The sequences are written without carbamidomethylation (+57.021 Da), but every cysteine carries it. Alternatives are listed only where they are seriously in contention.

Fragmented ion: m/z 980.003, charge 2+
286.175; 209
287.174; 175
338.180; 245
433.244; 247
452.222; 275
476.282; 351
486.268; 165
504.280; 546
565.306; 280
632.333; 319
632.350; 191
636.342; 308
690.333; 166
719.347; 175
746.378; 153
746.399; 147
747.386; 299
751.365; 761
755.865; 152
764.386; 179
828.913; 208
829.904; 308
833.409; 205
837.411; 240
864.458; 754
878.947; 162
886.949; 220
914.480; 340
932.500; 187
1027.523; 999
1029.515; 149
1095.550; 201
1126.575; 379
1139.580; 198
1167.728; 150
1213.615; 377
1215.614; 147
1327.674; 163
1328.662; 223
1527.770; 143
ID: SVVFAQNSVYLDALNYR
Est. probability: 99%
Theoretical neutral mass: 1957.9898 Da; Share of listed intensity explained: 73%; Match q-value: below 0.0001; Protein: Probable ATP-dependent RNA helicase DDX60 (DDX60, Q8IY21); Residues: 1304-1320; Taxon: Homo sapiens; Order not shown by the fragments: S1-V2, Y16-R17
Fragment matches: 338.180 (y2 +YR) | 452.222 (y3 +N) | 565.306 (y4 +L) | 636.342 (y5 +A) | 751.365 (y6 +D) | 864.458 (y7 +L) | 1027.523 (y8 +Y) | 1126.575 (y9 +V) | 1213.615 (y10 +S) | 1327.674 (y11 +N) | 837.411 (y14 2+ +FAQ) | 886.949 (y15 2+ +V) | 286.175 (b3 +SVV) | 433.244 (b4 +F) | 504.280 (b5 +A) | 632.333 (b6 +Q) | 746.378 (b7 +N) | 833.409 (b8 +S) | 1095.550 (b10 +VY) | 719.347 (y12-H2O 2+) | 828.913 (y14-NH3 2+) | 486.268 (b5-H2O) | 914.480 (b9-H2O) | 476.282 (a5)

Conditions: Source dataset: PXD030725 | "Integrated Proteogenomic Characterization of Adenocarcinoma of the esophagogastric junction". Species sampled: Homo sapiens. Digestion of the proteins employed trypsin. Mass spectrometer: autoflex.